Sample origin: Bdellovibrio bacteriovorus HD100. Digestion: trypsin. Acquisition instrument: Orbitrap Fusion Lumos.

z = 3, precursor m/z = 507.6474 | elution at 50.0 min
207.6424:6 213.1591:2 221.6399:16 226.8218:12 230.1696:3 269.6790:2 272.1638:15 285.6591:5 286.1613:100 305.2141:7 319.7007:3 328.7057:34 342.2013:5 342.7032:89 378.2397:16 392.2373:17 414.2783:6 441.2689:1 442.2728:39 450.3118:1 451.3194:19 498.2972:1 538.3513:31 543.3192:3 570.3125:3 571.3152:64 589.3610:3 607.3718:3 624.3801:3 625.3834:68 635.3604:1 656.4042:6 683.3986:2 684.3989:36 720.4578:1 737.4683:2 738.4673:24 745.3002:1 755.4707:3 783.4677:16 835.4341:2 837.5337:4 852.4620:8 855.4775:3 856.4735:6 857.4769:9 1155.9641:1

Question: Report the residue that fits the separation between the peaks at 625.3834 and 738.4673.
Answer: Here the gap is 113.0839, a match for leucine or isoleucine (L/I) with its residue mass of 113.0841.

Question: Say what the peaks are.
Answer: 451.32 -> y1, 538.35 -> y2, 269.68 -> y2++, 625.38 -> y3, 738.47 -> y4, 837.53 -> y5, 442.27 -> b1, 221.64 -> b1++, 571.32 -> b2, 286.16 -> b2++, 684.40 -> b3, 342.70 -> b3++, 783.47 -> b4, 392.24 -> b4++, 607.37 -> y3-H2O, 720.46 -> y4-H2O, 414.28 -> a1, 543.32 -> a2, 656.40 -> a3, 755.47 -> a4, 213.16 -> int. LV, 342.20 -> int. ELV, 305.21 -> whole tag

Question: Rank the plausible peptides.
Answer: {"(+304.21)-HELVISSK(+304.21)": "99%"}

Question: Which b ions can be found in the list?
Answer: b1, b2, b3 and b4.

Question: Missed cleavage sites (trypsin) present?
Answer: No missed sites.

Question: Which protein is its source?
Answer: Potassium voltage-gated channel, shaker-related subfamily, beta member (Bd3502, Q6MHN8), residues 79 to 86.

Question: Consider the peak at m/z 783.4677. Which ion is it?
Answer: The ion b4 gives the peak at m/z 783.4677; it corresponds to the first 4 residues (HELV), charge 1+.